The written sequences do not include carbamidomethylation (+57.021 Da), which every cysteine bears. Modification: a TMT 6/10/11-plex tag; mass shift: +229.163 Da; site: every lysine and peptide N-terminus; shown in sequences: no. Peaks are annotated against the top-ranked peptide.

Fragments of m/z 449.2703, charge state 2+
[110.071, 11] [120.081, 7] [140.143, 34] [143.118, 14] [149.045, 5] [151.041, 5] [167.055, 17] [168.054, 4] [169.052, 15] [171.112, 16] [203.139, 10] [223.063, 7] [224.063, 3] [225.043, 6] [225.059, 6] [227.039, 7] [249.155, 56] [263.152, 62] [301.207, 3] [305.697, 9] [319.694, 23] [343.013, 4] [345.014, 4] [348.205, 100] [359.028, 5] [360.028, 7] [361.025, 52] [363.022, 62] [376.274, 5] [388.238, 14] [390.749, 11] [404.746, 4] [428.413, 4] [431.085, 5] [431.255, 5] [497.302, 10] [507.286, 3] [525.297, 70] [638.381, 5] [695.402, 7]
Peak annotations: 110.071 imm H; 203.139 y2; 301.207 b1; 319.694 b4++; 348.205 b5++; 388.238 b2; 404.746 b6++; 497.302 a3; 507.286 b3-H2O; 525.297 b3; 638.381 b4; 695.402 b5
Top candidate: ASHLGLA
Certainty: 0.98
PTMs: only the fixed ones; Calculated mass: 896.5283 Da; Share of listed intensity explained: 37%; Cleavages seen: 6 of 6; Organism: Homo sapiens; Observed mass: 896.526 Da; Peptide ends: one end was not made by the enzyme

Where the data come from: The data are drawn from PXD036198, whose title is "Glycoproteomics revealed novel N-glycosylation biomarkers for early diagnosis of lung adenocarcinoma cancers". Species: Homo sapiens. Conditions of this sample: material: blood plasma; extract: HILIC-enriched N-glycopeptides, deglycosylated with PNGase F; mixed groups: stage I lung adenocarcinoma and healthy controls. Digestion of the proteins employed trypsin. Instrument: Q Exactive HF; fragmentation: HCD.